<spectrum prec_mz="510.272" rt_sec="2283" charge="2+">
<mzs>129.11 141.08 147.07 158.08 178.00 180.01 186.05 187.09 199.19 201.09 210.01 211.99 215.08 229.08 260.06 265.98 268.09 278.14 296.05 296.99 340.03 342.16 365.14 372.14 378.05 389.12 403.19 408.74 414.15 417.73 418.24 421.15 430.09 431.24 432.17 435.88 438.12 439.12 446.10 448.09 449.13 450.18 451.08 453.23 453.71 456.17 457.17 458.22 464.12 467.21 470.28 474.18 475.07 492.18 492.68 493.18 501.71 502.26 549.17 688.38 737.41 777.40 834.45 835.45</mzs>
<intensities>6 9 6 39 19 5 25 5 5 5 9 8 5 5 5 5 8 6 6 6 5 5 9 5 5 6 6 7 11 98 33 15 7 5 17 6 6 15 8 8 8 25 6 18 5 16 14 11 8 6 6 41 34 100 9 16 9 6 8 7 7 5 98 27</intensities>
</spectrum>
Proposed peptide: NAPMLKSMK 99%
Modified residues: none
Matched intensity: 37%
Protein: Small nuclear ribonucleoprotein Sm D3 (SNRPD3, P62318)
Neutral mass: 1018.529 Da
Stretches of unproven order: L5-K6
Ion assignments:
  129.11 y1-H2O
  147.07 y1
  158.08 a2
  186.05 b2
  260.06 y2-H2O
  278.14 y2
  365.14 y3
  414.15 b4
  417.73 y7 2+
  453.23 y8 2+
  737.41 y6
  834.45 y7
  835.45 y7 M+1

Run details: Sample: Homo sapiens. The protease used was trypsin. MS instrument: Orbitrap Fusion Lumos | fragmentation: HCD. MS2 resolution: low (0.5 m/z tolerance).